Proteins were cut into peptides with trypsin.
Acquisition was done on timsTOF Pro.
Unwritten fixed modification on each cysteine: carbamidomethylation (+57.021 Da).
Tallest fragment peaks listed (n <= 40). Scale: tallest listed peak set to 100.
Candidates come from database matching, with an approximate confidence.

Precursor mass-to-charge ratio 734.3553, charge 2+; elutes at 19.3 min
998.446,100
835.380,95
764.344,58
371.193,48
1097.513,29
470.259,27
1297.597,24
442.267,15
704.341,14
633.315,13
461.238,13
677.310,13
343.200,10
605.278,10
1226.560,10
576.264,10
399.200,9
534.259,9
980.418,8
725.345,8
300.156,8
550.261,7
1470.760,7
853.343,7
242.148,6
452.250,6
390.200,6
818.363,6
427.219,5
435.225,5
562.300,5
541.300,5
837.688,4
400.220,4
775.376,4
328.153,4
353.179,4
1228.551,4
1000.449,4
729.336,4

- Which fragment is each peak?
  390.200,y3
461.238,y4
576.264,y5
677.310,y6
764.344,y7
835.380,y8
998.446,y9
1097.513,y10
1226.560,y11
1297.597,y12
242.148,b3
371.193,b4
470.259,b5
818.363,y8-NH3
353.179,b4-H2O
452.250,b5-H2O
343.200,a4
442.267,a5
725.345,parent-H2O^2
300.156,internal-VAE

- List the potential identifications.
  * AVAEVYASTDANEK: firm

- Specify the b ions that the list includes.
  b3, b4 and b5.